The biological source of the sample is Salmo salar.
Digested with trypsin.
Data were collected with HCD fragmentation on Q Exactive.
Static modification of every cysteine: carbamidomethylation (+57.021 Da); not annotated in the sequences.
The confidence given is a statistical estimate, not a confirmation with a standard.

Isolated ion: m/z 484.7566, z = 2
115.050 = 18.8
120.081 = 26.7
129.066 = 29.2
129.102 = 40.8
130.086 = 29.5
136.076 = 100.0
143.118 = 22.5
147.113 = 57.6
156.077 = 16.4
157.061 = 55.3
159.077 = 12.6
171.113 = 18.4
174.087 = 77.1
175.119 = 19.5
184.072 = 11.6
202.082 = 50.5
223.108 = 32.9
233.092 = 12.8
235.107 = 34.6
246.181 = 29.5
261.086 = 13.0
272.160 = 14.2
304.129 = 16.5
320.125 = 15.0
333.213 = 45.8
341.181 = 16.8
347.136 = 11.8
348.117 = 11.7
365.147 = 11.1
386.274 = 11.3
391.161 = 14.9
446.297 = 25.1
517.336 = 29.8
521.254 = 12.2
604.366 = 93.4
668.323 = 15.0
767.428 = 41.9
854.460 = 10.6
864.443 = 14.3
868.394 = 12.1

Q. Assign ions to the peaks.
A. 136.076 (Imm-Y); 604.366 (y6); 174.087 (a2); 147.113 (y1); 202.082 (b2); 333.213 (y3); 767.428 (y7); 129.102 (y1-18); 517.336 (y5); 130.086 (y1-17); 246.181 (y2); 446.297 (y4); 272.160 (int. SAL); 159.077 (int. SA); 347.136 (b3-18); 348.117 (b3-17); 184.072 (b2-18); 365.147 (b3); 854.460 (y8)

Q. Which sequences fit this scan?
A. NSYSALSVK - 0.99

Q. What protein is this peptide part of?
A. Hemoglobin subunit beta-like (LOC106595268, A0ABM3EZG3), residues 84 to 92.

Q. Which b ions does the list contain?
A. b2 and b3.